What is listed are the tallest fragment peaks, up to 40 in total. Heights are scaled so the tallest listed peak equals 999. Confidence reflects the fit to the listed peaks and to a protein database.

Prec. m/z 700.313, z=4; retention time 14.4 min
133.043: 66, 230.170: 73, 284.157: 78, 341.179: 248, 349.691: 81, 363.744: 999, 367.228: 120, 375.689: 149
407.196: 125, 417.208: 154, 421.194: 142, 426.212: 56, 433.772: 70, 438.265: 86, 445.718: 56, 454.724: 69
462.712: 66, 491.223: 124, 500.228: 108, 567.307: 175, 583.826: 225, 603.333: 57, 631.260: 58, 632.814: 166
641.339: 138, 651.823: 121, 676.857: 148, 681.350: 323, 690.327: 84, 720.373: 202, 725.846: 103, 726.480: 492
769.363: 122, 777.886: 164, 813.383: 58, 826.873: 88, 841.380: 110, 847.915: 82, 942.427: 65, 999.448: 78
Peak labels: [(726.480, "y4"), (363.744, "y4(2+)"), (632.814, "y9(2+)"), (690.327, "y10(2+) +D"), (725.846, "y11(2+) +A"), (769.363, "y12(2+) +S"), (826.873, "y13(2+) +D"), (367.228, "b1 +[TMT6plex]-H"), (438.265, "b2 +A"), (567.307, "b3 +E"), (284.157, "b3(2+)"), (681.350, "b4 +N"), (341.179, "b4(2+)"), (841.380, "b5 +C[Carbamidomethyl]"), (421.194, "b5(2+)"), (942.427, "b6 +T"), (999.448, "b7 +G"), (500.228, "b7(2+)"), (631.260, "b9(2+) +M[Oxidation]D"), (433.772, "y6-H3PO4(2+)"), (583.826, "y9-H3PO4(2+)"), (641.339, "y10-H3PO4(2+)"), (676.857, "y11-H3PO4(2+)"), (720.373, "y12-H3PO4(2+)"), (777.886, "y13-H3PO4(2+)"), (462.712, "b6-H2O(2+)"), (491.223, "b7-H2O(2+)"), (813.383, "a5"), (133.043, "immonium C(cam)"), (230.170, "cleaved tag")]
Hits:
1. [TMT6plex]-HAENC[Carbamidomethyl]TGM[Oxidation]DSADGENGT[Phospho]PPK[TMT6plex]R [99%]
Monoisotopic mass: 2797.2203 Da; Intensity explained: 84%; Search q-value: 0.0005; Protein: Transcriptional repressor CTCF isoform X1 (ctcf, A0AC58HT24)

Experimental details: Sample origin: Danio rerio. Sample details: material: liver; extract: IMAC phosphopeptide enrichment; tmt mix: wild type and elovl6 knockout livers. For digestion, trypsin was used. Data were collected with HCD fragmentation on Q Exactive Plus.